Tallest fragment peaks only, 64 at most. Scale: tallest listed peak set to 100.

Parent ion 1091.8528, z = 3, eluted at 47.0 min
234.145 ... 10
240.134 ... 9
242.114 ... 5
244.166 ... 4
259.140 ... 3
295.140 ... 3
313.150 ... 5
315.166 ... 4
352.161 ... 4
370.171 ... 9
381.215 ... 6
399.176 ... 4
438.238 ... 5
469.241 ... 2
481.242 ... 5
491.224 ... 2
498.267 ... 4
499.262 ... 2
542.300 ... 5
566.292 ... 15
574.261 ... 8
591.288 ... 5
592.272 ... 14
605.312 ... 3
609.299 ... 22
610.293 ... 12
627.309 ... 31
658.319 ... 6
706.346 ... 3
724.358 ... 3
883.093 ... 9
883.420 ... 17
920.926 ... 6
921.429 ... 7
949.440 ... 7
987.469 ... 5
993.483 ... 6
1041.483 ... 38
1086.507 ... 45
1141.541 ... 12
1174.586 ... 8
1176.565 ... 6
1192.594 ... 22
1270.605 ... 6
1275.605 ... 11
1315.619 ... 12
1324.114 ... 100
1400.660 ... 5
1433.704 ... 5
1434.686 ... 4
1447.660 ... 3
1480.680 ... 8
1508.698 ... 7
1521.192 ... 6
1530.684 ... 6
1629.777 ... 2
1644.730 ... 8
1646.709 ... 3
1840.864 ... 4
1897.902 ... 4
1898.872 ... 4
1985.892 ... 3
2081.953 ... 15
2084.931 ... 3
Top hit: EKGPSQPPTAAQPSGPVNMEETRPEGGYFSK (99%)
Calculated mass: 3272.5408 Da
Precursor mass error: -1.3 ppm
Matched intensity: 66%
Bond coverage: 15 of 30
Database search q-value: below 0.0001
Protein match: PALM2-AKAP2 fusion protein (Pakap, O54931)
Protein positions: 869-899
Measured neutral mass: 3272.537 Da
Ions assigned:
y2+ +SK	234.145
y3+ +F	381.215
y6+ +GGY	658.319
y11+	1270.605
y13+ +ME	1530.684
y14+ +N	1644.730
y16+ +PV	1840.864
y16++	920.926
y17++ +G	949.440
y19+ +PS	2081.953
y19++	1041.483
y22++ +AAQ	1176.565
y24++ +PT	1275.605
y25++ +P	1324.114
y29++	1508.698
b3+ +EKG	315.166
b6+ +PSQ	627.309
b7+ +P	724.358
b10+ +PTA	993.483
b12+ +AQ	1192.594
b15+ +PSG	1433.704
y25-NH3++	1315.619
b2-H2O+	240.134
b5-H2O+	481.242
b6-H2O+	609.299
b7-H2O+	706.346
b12-H2O+	1174.586
internal GPS	242.114
internal PSQ-H2O	295.140
internal PSQ	313.150
internal GPSQ	370.171
internal PTAAQ	469.241
internal PPTAAQ	566.292
y16++ isotope	921.429

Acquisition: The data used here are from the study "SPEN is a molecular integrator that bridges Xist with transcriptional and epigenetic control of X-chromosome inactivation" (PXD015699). The analysed material came from Mus musculus. Protease: trypsin. Mass spectrometer: Q Exactive HF-X. Fragmentation method: HCD.